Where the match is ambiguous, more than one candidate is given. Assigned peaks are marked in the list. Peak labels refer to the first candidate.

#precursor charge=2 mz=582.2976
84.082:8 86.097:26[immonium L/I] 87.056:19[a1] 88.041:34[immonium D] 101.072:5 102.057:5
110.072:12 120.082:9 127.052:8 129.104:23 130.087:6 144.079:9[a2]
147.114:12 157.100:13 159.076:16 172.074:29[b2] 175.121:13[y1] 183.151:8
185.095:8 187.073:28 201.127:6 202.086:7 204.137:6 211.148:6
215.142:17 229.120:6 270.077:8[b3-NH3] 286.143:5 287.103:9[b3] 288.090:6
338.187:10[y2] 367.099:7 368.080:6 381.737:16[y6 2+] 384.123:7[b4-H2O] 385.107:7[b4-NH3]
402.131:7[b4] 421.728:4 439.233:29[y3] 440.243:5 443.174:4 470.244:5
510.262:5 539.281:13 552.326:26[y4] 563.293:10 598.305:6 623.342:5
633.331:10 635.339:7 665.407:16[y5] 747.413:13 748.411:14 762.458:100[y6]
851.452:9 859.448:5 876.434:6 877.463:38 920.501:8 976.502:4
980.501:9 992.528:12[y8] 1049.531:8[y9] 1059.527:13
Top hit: NGDDPLLTYR (prob. 0.99)
PTMs: none; Calculated monoisotopic mass: 1162.5619 Da; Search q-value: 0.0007; Protein: Prelamin-A/C (LMNA, P02545); Protein positions: 473-482; Organism: Homo sapiens; Specificity: one end was not made by the enzyme; Order taken from the database: none

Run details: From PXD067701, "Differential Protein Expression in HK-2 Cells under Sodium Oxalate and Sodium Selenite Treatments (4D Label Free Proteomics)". The origin of the sample is Homo sapiens. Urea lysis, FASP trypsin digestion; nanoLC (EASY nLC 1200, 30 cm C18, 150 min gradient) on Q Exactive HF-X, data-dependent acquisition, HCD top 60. Recorded for this sample: strain: HK-2; material: cells. The peptides result from digestion with trypsin. Frag. method: HCD.